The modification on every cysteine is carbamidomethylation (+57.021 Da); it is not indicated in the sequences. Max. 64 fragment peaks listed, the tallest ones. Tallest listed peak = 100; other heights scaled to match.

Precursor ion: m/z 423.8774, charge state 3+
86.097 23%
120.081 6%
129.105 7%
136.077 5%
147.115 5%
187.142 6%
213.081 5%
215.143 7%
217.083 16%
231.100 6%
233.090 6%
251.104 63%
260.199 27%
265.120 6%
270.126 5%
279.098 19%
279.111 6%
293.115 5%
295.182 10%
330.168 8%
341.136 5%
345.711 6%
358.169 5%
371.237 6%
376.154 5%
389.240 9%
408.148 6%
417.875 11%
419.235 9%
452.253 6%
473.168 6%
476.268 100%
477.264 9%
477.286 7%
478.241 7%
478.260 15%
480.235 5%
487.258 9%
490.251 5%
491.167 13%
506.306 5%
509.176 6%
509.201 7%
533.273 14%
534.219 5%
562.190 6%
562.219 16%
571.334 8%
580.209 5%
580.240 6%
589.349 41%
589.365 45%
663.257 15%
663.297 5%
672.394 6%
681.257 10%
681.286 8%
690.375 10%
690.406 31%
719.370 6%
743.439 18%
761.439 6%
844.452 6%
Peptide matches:
1. DYETATLSEIK | 99%
Modifications: none
Chemical formula: C55H88N12O22
Cleavages seen: 9 of 10
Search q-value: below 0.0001
Protein: Alpha-actinin-1 (ACTN1, P12814)
Measured neutral mass: 1268.610 Da
Order not shown by the fragments: D1-Y2
Annotated peaks:
imm(L/I) 86.097
imm(Y) 136.077
y1 147.115
int. SE 217.083
int. ET 231.100
a2 251.104
y2 260.199
int. YE-CO 265.120
b2 279.098
int. YE 293.115
y5^2 295.182
int. LSE 330.168
y6^2 345.711
y3 389.240
b3 408.148
precursor-H2O^3 417.875
y4 476.268
y9-H2O^2 487.258
b5-H2O 562.219
y5-H2O 571.334
y5 589.349
b6-H2O 663.257
y6-H2O 672.394
b6 681.286
y6 690.406
y7-H2O 743.439
y7 761.439

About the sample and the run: Organism of origin: Homo sapiens. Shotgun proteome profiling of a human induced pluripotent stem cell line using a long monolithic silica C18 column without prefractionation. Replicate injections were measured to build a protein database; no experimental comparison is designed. The sample: material: induced pluripotent stem cells; strain: 32R1-P32. The digest was prepared with trypsin. MS/MS acquired on TripleTOF 5600.